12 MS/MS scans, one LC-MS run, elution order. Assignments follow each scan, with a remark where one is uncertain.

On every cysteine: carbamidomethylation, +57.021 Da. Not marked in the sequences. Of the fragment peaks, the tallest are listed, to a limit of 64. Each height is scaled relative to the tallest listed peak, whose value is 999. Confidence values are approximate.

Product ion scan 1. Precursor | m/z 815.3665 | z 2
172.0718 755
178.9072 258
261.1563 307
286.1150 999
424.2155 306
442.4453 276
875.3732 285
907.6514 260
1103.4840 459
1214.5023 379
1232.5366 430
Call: NGNIQNNSSNYYNK
Conf.: 90%
Precursor mass error: +0.3 ppm
Bonds covered: 6 of 13
Observed mass: 1628.718 Da
Order not fixed by the main ion series: N1-G2, I4-Q5, S8-Y11, N13-K14
Identified fragments:
172.0718 755 b2
178.9072 258 none
261.1563 307 y2
286.1150 999 b3
424.2155 306 y3
442.4453 276 none
875.3732 285 y7
907.6514 260 none
1103.4840 459 y9
1214.5023 379 y10-17
1232.5366 430 none

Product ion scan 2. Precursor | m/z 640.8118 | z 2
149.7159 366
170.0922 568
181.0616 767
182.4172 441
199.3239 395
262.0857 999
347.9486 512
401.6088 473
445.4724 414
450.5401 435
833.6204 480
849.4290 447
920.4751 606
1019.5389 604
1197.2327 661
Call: NM[Oxidation]VASINDVSSK
Conf.: 90%
Precursor mass error: +1.0 ppm
Bonds covered: 3 of 11
Observed mass: 1279.609 Da
Order not fixed by the main ion series: N1-M2, S5-K12
Identified fragments:
149.7159 366 none
170.0922 568 none
181.0616 767 none
182.4172 441 none
199.3239 395 none
262.0857 999 b2
347.9486 512 none
401.6088 473 none
445.4724 414 none
450.5401 435 none
833.6204 480 none
849.4290 447 y8
920.4751 606 y9
1019.5389 604 y10
1197.2327 661 none

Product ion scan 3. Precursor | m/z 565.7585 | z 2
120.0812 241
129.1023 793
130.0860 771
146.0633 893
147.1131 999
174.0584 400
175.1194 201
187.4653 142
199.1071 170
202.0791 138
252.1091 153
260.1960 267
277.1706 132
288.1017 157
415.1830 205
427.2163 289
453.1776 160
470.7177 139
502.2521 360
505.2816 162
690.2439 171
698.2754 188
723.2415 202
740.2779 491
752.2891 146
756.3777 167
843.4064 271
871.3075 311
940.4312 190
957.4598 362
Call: [Acetyl]-MNSNHNMLK
Conf.: 99%
Precursor mass error: +1.4 ppm
Bonds covered: 7 of 8
Observed mass: 1129.502 Da
Order not fixed by the main ion series: N4-H5
Identified fragments:
120.0812 241 none
129.1023 793 y1-18
130.0860 771 y1-17
146.0633 893 a1
147.1131 999 y1
174.0584 400 b1
175.1194 201 none
187.4653 142 none
199.1071 170 none
202.0791 138 none
252.1091 153 internal-NH
260.1960 267 y2
277.1706 132 none
288.1017 157 b2
415.1830 205 none
427.2163 289 none
453.1776 160 none
470.7177 139 y8-17^2
502.2521 360 none
505.2816 162 y4
690.2439 171 none
698.2754 188 none
723.2415 202 b6-17
740.2779 491 b6
752.2891 146 none
756.3777 167 y6
843.4064 271 y7
871.3075 311 b7
940.4312 190 y8-17
957.4598 362 y8

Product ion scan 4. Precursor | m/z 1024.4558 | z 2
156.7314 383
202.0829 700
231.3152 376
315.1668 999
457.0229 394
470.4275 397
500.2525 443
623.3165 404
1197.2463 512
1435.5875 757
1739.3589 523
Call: NSLANINNNNNMNNMNNK
Conf.: 60%
Observed mass: 2046.897 Da
Identified fragments:
156.7314 383 none
202.0829 700 b2
231.3152 376 none
315.1668 999 b3
457.0229 394 none
470.4275 397 none
500.2525 443 b5
623.3165 404 none
1197.2463 512 none
1435.5875 757 y12
1739.3589 523 none

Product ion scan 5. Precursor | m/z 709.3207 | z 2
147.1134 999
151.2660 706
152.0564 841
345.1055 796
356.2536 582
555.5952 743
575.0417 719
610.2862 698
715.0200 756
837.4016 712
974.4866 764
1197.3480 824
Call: DDNVHNISDNFK
Conf.: 90%
Precursor mass error: -0.1 ppm
Bonds covered: 3 of 11
Observed mass: 1416.627 Da
Order not fixed by the main ion series: D1-N3, V4-I7, S8-F11
Identified fragments:
147.1134 999 y1
151.2660 706 none
152.0564 841 none
345.1055 796 b3
356.2536 582 none
555.5952 743 none
575.0417 719 none
610.2862 698 y5
715.0200 756 none
837.4016 712 none
974.4866 764 none
1197.3480 824 none

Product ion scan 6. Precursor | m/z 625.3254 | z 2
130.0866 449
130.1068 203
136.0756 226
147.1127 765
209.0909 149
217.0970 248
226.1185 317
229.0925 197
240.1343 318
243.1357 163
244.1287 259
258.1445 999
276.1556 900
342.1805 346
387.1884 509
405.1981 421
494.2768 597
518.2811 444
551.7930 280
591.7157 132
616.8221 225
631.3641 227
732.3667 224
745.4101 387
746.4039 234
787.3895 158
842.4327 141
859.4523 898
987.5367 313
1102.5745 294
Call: FDKNNILEEK
Conf.: 99%
Precursor mass error: +1.0 ppm
Bonds covered: 9 of 9
Observed mass: 1248.636 Da
Order not fixed by the main ion series: none
Identified fragments:
130.0866 449 y1-17
130.1068 203 none
136.0756 226 none
147.1127 765 y1
209.0909 149 none
217.0970 248 none
226.1185 317 none
229.0925 197 internal-NN
240.1343 318 none
243.1357 163 internal-LE
244.1287 259 internal-DK
258.1445 999 y2-18
276.1556 900 y2
342.1805 346 none
387.1884 509 y3-18
405.1981 421 y3
494.2768 597 y8^2
518.2811 444 y4
551.7930 280 y9^2
591.7157 132 none
616.8221 225 none
631.3641 227 y5
732.3667 224 b6
745.4101 387 y6
746.4039 234 none
787.3895 158 none
842.4327 141 y7-17
859.4523 898 y7
987.5367 313 none
1102.5745 294 y9

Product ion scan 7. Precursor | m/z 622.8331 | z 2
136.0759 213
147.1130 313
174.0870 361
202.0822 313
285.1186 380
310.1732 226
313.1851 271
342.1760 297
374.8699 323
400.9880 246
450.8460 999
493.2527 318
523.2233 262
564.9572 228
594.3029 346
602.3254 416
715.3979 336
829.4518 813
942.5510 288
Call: NSTININNINK
Conf.: 99%
Precursor mass error: -0.3 ppm
Bonds covered: 4 of 10
Observed mass: 1243.652 Da
Order not fixed by the main ion series: N1-S2, T3-I4, N5-I6, N7-N10
Identified fragments:
136.0759 213 none
147.1130 313 y1
174.0870 361 a2
202.0822 313 b2
285.1186 380 b3-18
310.1732 226 none
313.1851 271 none
342.1760 297 internal-NIN
374.8699 323 none
400.9880 246 none
450.8460 999 none
493.2527 318 none
523.2233 262 none
564.9572 228 none
594.3029 346 none
602.3254 416 y5
715.3979 336 none
829.4518 813 y7
942.5510 288 none

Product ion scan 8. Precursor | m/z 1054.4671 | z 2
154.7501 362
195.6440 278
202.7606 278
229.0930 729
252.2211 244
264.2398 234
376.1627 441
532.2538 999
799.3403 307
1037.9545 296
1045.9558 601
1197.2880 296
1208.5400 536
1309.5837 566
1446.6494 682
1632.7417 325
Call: NNFTNAHTGYLNNDMPER
Conf.: 90%
Precursor mass error: +0.9 ppm
Bonds covered: 6 of 17
Observed mass: 2106.920 Da
Order not fixed by the main ion series: T4-A6, G9-D14, M15-R18
Identified fragments:
154.7501 362 none
195.6440 278 none
202.7606 278 none
229.0930 729 b2
252.2211 244 none
264.2398 234 none
376.1627 441 b3
532.2538 999 y4
799.3403 307 b7
1037.9545 296 none
1045.9558 601 precursor-17^2
1197.2880 296 none
1208.5400 536 y10
1309.5837 566 y11
1446.6494 682 y12
1632.7417 325 none

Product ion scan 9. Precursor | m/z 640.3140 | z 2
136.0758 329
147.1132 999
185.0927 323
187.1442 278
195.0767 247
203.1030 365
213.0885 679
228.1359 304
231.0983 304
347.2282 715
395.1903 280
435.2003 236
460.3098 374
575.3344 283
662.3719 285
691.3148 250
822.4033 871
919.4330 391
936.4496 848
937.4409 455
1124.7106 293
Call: ETLNCSDISIK
Conf.: 99%
Precursor mass error: +0.7 ppm
Bonds covered: 8 of 10
Observed mass: 1278.613 Da
Order not fixed by the main ion series: E1-T2, S9-I10
Identified fragments:
136.0758 329 none
147.1132 999 y1
185.0927 323 none
187.1442 278 none
195.0767 247 none
203.1030 365 a2
213.0885 679 b2-18
228.1359 304 internal-LN
231.0983 304 b2
347.2282 715 y3
395.1903 280 none
435.2003 236 none
460.3098 374 y4
575.3344 283 y5
662.3719 285 y6
691.3148 250 none
822.4033 871 y7
919.4330 391 y8-17
936.4496 848 y8
937.4409 455 none
1124.7106 293 none

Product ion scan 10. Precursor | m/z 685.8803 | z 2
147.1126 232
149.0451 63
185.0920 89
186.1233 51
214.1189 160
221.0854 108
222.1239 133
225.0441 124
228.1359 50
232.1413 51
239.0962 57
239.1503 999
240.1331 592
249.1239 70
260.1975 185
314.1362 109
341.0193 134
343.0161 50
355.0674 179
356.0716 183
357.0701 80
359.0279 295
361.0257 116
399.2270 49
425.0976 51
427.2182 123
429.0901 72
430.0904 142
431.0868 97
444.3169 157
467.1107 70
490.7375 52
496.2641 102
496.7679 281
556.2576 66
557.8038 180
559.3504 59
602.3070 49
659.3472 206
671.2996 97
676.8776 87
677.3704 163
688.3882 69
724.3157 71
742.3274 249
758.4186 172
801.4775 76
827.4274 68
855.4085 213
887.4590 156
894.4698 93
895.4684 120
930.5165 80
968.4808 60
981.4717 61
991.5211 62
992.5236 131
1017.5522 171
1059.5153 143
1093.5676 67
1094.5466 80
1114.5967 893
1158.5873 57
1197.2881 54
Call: QKPSEIEDAIIK
Conf.: 99%
Precursor mass error: +0.5 ppm
Bonds covered: 9 of 11
Observed mass: 1369.746 Da
Order not fixed by the main ion series: Q1-K2, A9-I10
Identified fragments:
147.1126 232 y1
149.0451 63 none
185.0920 89 internal-PS
186.1233 51 none
214.1189 160 none
221.0854 108 none
222.1239 133 none
225.0441 124 none
228.1359 50 none
232.1413 51 none
239.0962 57 none
239.1503 999 b2-18
240.1331 592 b2-17
249.1239 70 none
260.1975 185 y2
314.1362 109 internal-PSE
341.0193 134 none
343.0161 50 none
355.0674 179 none
356.0716 183 none
357.0701 80 none
359.0279 295 none
361.0257 116 none
399.2270 49 none
425.0976 51 none
427.2182 123 internal-PSEI
429.0901 72 none
430.0904 142 none
431.0868 97 none
444.3169 157 y4
467.1107 70 none
490.7375 52 b9-18^2
496.2641 102 none
496.7679 281 none
556.2576 66 none
557.8038 180 y10^2
559.3504 59 y5
602.3070 49 none
659.3472 206 none
671.2996 97 none
676.8776 87 precursor-18^2
677.3704 163 precursor-17^2
688.3882 69 y6
724.3157 71 none
742.3274 249 none
758.4186 172 none
801.4775 76 y7
827.4274 68 none
855.4085 213 none
887.4590 156 none
894.4698 93 none
895.4684 120 none
930.5165 80 y8
968.4808 60 none
981.4717 61 b9-17
991.5211 62 none
992.5236 131 none
1017.5522 171 y9
1059.5153 143 none
1093.5676 67 b10-18
1094.5466 80 b10-17
1114.5967 893 y10
1158.5873 57 none
1197.2881 54 none

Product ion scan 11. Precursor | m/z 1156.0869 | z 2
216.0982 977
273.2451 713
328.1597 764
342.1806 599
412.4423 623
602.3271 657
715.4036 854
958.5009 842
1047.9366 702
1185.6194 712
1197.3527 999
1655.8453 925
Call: TNVNNINELNNINELNNINK
Conf.: 90%
Precursor mass error: +1.2 ppm
Bonds covered: 6 of 19
Observed mass: 2310.159 Da
Order not fixed by the main ion series: T1-N2, V3-I6, N7-N10, N11-I12, N13-E14, N16-K20
Identified fragments:
216.0982 977 b2
273.2451 713 none
328.1597 764 internal-NVN
342.1806 599 internal-NNI
412.4423 623 none
602.3271 657 y5
715.4036 854 y6
958.5009 842 y8
1047.9366 702 none
1185.6194 712 y10
1197.3527 999 none
1655.8453 925 y14

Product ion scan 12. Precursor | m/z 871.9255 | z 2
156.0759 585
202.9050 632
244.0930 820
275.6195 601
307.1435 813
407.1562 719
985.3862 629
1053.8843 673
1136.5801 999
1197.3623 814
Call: ENYLSPISFTGNICK
Conf.: 90%
Precursor mass error: +1.1 ppm
Bonds covered: 4 of 14
Observed mass: 1741.836 Da
Order not fixed by the main ion series: E1-N2, L4-S5, P6-I13, C14-K15
Identified fragments:
156.0759 585 none
202.9050 632 none
244.0930 820 b2
275.6195 601 none
307.1435 813 y2
407.1562 719 b3
985.3862 629 none
1053.8843 673 none
1136.5801 999 y10
1197.3623 814 none

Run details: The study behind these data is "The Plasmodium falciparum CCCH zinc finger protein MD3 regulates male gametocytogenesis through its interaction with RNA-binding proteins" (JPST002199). Conditions of this sample: organism: Plasmodium falciparum. Proteins were subjected to digestion with trypsin. Fragmentation | HCD.